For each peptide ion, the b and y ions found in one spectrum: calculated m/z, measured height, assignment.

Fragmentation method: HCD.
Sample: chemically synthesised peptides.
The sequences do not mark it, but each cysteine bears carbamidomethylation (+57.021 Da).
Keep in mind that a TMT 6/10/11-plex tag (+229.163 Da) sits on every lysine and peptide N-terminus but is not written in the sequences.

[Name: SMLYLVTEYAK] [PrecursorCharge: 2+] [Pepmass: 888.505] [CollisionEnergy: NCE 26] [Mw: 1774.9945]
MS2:
840.466[1.00] = y5+, 936.543[0.83] = b6+,
837.474[0.77] = b5+, 561.327[0.75] = b3+,
939.535[0.71] = y6+, 376.276[0.66] = y1+,
724.390[0.65] = b4+, 1052.619[0.57] = y7+,
610.376[0.55] = y3+, 1215.682[0.52] = y8+,
447.313[0.36] = y2+, 1166.633[0.36] = b8+,
448.243[0.29] = b2+, 739.419[0.28] = y4+,
1037.590[0.28] = b7+, 1400.733[0.25] = b10+,
1328.766[0.23] = y9+, 1329.696[0.23] = b9+,
317.202[0.22] = b1+, 1459.807[0.15] = y10+

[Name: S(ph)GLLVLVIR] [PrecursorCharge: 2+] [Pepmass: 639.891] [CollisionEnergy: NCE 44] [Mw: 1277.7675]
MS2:
175.119[1.00] = y1+, 779.427[0.33] = b5+,
680.358[0.25] = b4+, 599.424[0.21] = y5+,
882.614[0.20] = y8+, 567.274[0.17] = b3+,
500.355[0.14] = y4+, 712.508[0.13] = y6+,
892.511[0.13] = b6+, 288.203[0.12] = y2+,
387.271[0.12] = y3+, 397.169[0.10] = b1+

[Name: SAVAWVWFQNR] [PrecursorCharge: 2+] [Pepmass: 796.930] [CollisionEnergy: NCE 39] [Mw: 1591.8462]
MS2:
558.345[1.00] = b4+, 388.239[0.86] = b2+,
744.424[0.74] = b5+, 487.308[0.72] = b3+,
843.493[0.72] = b6+, 317.202[0.54] = b1+,
175.119[0.47] = y1+, 1106.553[0.30] = y8+,
750.368[0.28] = y5+, 1035.516[0.21] = y7+,
849.437[0.20] = y6+, 564.289[0.17] = y4+,
1205.621[0.14] = y9+, 1029.572[0.13] = b7+,
417.220[0.12] = y3+, 289.162[0.11] = y2+,
1276.659[0.11] = y10+, 1176.640[0.03] = b8+,
1304.699[0.01] = b9+

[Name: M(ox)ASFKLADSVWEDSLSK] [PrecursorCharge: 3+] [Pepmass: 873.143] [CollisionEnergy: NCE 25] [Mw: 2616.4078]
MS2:
669.878[1.00] = b8++, 762.928[0.45] = b10++,
1279.673[0.45] = y9+, 663.424[0.36] = y4+,
978.003[0.36] = b13++, 463.308[0.27] = y2+,
920.489[0.27] = b12++, 1093.573[0.27] = y7+,
376.276[0.18] = y1+, 778.451[0.18] = y5+,
855.968[0.18] = b11++, 907.493[0.18] = y6+,
1078.061[0.18] = b15++, 1121.577[0.18] = b16++,
612.365[0.09] = b7++, 713.394[0.09] = b9++,
1021.519[0.09] = b14++

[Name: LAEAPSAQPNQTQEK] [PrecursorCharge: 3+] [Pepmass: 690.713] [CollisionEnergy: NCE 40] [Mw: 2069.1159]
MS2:
614.371[1.00] = b4+, 543.334[0.88] = b3+,
376.276[0.57] = y1+, 505.318[0.33] = y2+,
798.456[0.30] = b6+, 734.425[0.28] = y4+,
633.377[0.27] = y3+, 343.254[0.26] = b1+,
414.291[0.22] = b2+, 869.493[0.16] = b7+,
1073.579[0.14] = y7+, 997.552[0.12] = b8+,
862.483[0.09] = y5+, 976.526[0.06] = y6+,
711.424[0.05] = b5+